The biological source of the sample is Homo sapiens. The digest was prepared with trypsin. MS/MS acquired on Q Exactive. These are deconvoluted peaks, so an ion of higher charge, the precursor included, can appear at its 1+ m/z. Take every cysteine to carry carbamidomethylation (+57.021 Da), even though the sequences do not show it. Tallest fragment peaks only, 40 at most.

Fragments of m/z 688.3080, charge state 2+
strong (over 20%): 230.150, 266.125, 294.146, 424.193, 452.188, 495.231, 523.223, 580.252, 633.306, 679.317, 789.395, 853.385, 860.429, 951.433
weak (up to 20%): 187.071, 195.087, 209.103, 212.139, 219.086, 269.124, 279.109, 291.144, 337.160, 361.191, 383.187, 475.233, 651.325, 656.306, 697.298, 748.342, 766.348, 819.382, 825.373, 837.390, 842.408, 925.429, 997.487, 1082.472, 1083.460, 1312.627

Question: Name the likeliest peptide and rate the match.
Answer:
1. ADAGHAGVSANMM[Oxidation]K (confidence 95%)

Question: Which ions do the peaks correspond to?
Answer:
187.07	b2
230.15	y2-CH4SO
266.13	internal AGH
294.15	y2
337.16	internal AGHA
361.19	y3-CH4SO
424.19	a5
452.19	b5
475.23	y4-CH4SO
495.23	a6
523.22	b6
580.25	b7
633.31	y6-CH4SO
651.33	a8
656.31	prec-CH4SO^2
679.32	b8
697.30	y6
748.34	b9-H2O
766.35	b9
789.40	y8-CH4SO
819.38	b10-H2O
837.39	b10
853.39	y8
860.43	y9-CH4SO
951.43	b11
997.49	y10-CH4SO
1082.47	b12

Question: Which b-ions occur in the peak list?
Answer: b2, b5, b6, b7, b8, b9, b10, b11 and b12.

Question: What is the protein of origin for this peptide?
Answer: Spindlin-1 (SPIN1, Q9Y657), residues 15 to 28.

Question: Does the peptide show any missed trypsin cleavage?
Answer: It has none.

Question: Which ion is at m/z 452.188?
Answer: Peak at m/z 452.188, assigned b5: the first 5 residues (ADAGH), charge 1+.